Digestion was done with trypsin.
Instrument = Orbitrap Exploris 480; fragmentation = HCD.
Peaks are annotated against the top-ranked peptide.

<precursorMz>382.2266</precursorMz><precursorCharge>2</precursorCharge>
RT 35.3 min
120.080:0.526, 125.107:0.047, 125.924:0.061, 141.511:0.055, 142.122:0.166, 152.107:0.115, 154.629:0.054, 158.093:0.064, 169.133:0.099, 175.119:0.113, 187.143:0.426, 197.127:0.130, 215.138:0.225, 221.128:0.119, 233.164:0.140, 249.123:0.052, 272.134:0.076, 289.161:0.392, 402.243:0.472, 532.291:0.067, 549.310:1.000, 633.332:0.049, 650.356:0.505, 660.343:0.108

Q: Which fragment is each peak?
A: 175.119 -> y1 | 289.161 -> y3 | 402.243 -> y4 | 549.310 -> y5 | 650.356 -> y6 | 215.138 -> b2 | 158.093 -> y1-NH3 | 272.134 -> y3-NH3 | 532.291 -> y5-NH3 | 633.332 -> y6-NH3 | 197.127 -> b2-H2O | 187.143 -> a2 | 221.128 -> internal TF-CO | 249.123 -> internal TF | 120.080 -> F immonium

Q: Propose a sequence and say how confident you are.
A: LTFLGGR (0.99)

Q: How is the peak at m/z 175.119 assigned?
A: The peak at m/z 175.119 is the ion y1, which here means the last residue (R), charge 1+.

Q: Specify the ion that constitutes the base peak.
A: The peak at m/z 549.310 comes from y5, that is, the last 5 residues (FLGGR), charge 1+.

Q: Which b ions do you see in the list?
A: b2.

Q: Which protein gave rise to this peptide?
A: Peptidyl-prolyl cis-trans isomerase 8 (cyn-8, P52016), residues 308 to 314.